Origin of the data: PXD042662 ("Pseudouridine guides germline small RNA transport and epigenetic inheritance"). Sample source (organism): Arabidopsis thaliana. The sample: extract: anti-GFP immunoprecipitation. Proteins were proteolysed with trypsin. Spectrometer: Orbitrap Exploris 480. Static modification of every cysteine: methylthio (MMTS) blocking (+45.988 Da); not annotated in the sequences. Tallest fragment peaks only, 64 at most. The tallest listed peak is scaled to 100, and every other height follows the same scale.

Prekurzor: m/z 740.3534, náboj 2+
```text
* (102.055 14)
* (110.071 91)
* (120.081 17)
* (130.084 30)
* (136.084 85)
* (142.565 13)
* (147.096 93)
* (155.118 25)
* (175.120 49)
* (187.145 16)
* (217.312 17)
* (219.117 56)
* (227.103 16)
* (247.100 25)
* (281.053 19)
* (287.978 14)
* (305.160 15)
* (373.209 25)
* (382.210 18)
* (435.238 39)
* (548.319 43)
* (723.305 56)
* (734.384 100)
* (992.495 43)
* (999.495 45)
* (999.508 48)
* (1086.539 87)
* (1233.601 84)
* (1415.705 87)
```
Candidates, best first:
#1 M[Oxidation]VFSHQGEIPYR | 0.99
Formula: C66H98N18O19S
Monoisotopic mass: 1478.6976 Da
Cleavages seen: 7 of 11
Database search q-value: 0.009
Measured neutral mass: 1478.692 Da
Residues the ladder does not order: M1-V2, H5-Q6, G7-E8, P10-Y11
Peaks accounted for:
mz,ion
102.055,imm(E)
110.071,imm(H)
120.081,imm(F)
175.120,y1
219.117,a2
435.238,y3
548.319,y4
734.384,y6
999.495,y8
1086.539,y9
1233.601,y10